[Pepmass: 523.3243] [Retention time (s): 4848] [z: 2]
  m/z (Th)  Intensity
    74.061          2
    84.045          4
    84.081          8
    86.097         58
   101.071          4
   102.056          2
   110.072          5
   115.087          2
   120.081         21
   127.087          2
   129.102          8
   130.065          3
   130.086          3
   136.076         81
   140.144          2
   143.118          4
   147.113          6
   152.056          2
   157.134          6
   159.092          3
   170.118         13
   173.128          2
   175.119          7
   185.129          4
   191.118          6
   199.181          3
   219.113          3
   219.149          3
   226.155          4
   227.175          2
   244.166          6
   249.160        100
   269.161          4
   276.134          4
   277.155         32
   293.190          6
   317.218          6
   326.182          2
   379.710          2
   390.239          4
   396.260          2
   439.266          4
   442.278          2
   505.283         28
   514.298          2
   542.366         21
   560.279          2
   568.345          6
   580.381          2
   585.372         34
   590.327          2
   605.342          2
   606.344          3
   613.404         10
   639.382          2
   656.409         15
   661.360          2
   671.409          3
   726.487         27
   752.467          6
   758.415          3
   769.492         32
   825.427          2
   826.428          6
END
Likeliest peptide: YILAPK[+43.0058]GLK
Confidence: 90%
Mods: carbamylation on K6; Backbone bonds with an ion: 5 of 8; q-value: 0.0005; Neutral mass: 1044.634 Da
Fragment matches: 84.081 (Imm-K-NH3) | 86.097 (Imm-L/I) | 129.102 (y1-H2O) | 130.086 (y1-NH3) | 136.076 (Imm-Y) | 147.113 (y1) | 157.134 (int LA-CO) | 185.129 (int LA) | 199.181 (int IL-CO) | 227.175 (int IL) | 249.160 (a2) | 269.161 (int PK[+43.0058]) | 277.155 (b2) | 293.190 (y5++) | 317.218 (y3) | 326.182 (int PK[+43.0058]G) | 390.239 (b3) | 439.266 (int PK[+43.0058]GL) | 568.345 (y5-NH3) | 585.372 (y5) | 639.382 (y6-NH3) | 656.409 (y6) | 752.467 (y7-NH3) | 769.492 (y7)

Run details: Protease: trypsin. Recorded with HCD fragmentation (instrument: Q Exactive HF).